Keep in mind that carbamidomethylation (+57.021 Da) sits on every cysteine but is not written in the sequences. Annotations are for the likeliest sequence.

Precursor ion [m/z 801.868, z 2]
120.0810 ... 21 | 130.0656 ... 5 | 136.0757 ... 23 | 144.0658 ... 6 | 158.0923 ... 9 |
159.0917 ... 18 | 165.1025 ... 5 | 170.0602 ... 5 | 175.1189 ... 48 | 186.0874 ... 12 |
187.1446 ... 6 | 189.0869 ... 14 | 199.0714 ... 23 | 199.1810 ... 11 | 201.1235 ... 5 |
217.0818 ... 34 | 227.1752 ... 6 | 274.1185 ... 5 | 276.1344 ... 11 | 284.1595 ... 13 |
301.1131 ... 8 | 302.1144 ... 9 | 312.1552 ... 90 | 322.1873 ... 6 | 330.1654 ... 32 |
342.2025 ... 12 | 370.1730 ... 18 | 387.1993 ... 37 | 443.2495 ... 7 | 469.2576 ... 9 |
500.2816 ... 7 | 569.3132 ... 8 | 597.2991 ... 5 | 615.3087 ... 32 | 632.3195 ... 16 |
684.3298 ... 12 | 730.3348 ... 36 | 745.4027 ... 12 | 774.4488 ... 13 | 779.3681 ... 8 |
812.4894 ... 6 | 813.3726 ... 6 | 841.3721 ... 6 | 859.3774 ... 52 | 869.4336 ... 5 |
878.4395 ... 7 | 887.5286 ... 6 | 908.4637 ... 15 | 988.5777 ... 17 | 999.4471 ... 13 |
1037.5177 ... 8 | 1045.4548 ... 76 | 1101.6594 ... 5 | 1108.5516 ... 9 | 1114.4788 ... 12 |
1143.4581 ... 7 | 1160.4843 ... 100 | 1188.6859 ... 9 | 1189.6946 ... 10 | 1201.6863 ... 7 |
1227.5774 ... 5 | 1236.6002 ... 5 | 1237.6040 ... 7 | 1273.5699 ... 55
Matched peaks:
175.1189 y1 +R
387.1993 y3 +PD
500.2816 y4 +L
615.3087 y5 +S(fo)
730.3348 y6 +D
859.3774 y7 +E
1045.4548 y8 +W
1160.4843 y9 +D
1273.5699 y10 +L
217.0818 b2 +DT
330.1654 b3 +I
443.2495 b4 +L
158.0923 y1-NH3
370.1730 y3-NH3
597.2991 y5-H2O
841.3721 y7-H2O
1143.4581 y9-NH3
199.0714 b2-H2O
312.1552 b3-H2O
189.0869 a2
199.1810 internal IL-CO
227.1752 internal IL
274.1185 internal DW-CO
302.1144 internal DW
342.2025 internal ILD
159.0917 imm. W
Peptide candidates:
* DTILDWEDS(fo)LPDR, probability 90%
Modified residues: formylation on S9
Chemical formula: C69H103N17O27
Calculated monoisotopic mass: 1601.7209 Da
Share of listed intensity explained: 68%
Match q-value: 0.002
Taxon: Homo sapiens
Measured neutral mass: 1601.721 Da
Stretches of unproven order: D1-T2, P11-D12

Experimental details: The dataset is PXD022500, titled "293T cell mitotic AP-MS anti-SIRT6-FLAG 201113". Organism: Homo sapiens. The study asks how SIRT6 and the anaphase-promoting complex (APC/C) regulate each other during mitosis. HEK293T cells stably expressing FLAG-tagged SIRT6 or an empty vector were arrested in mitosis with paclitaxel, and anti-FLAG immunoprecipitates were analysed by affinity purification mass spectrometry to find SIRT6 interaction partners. Sample conditions: strain: HEK293T; material: cells; treatment: paclitaxel (mitotic arrest); time: mitosis; medium: DMEM with 10% fetal bovine serum; extract: anti-FLAG immunoprecipitation, in-gel digest. Proteins were subjected to digestion with trypsin. Peptides were fragmented with HCD and the spectra were recorded on Q Exactive HF.